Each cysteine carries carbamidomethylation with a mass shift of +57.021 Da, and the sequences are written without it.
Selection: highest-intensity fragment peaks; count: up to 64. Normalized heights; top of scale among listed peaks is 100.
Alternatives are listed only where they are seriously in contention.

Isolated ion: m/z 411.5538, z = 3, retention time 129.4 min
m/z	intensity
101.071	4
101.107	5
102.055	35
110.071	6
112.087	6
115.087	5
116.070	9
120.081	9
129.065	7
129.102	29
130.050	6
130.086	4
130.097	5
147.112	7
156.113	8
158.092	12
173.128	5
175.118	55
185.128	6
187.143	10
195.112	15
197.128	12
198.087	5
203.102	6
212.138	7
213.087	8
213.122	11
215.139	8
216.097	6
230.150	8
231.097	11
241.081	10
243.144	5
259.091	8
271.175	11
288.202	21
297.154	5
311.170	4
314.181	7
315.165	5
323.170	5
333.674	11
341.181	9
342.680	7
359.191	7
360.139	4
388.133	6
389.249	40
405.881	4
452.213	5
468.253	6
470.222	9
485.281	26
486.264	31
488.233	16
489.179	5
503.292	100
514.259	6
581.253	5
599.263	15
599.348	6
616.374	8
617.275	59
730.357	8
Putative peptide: KTEEEINTLR (confidence 99%)
Calculated monoisotopic mass: 1231.6408 Da
Precursor error: -1.0 ppm
Protein: Bm3342 (Bm3342, A0A1P6BXG4)
Position in protein: 88-97
Stretches of unproven order: K1-T2
Interpreted peaks:
175.118 y1
288.202 y2
389.249 y3
503.292 y4
616.374 y5
230.150 b2
359.191 b3
488.233 b4
617.275 b5
730.357 b6
158.092 y1-NH3
271.175 y2-NH3
485.281 y4-H2O
486.264 y4-NH3
243.144 y4-H2O++
599.348 y5-NH3
212.138 b2-H2O
213.122 b2-NH3
341.181 b3-H2O
470.222 b4-H2O
599.263 b5-H2O
101.107 a1
405.881 precursor-NH3+++
187.143 TL-CO internal
197.128 TL-H2O internal
198.087 NT-H2O internal
203.102 TE-CO internal
213.087 TE-H2O internal
215.139 TL internal
216.097 NT internal
231.097 TE internal
241.081 EE-H2O internal
259.091 EE internal
360.139 TEE internal
388.133 EEE internal
489.179 TEEE internal
102.055 Imm-E
112.087 Imm-R-NH3

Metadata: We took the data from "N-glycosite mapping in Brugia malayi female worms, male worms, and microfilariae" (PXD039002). Sample from Brugia malayi. Protein digestion was performed with trypsin. MS/MS acquired on Q Exactive.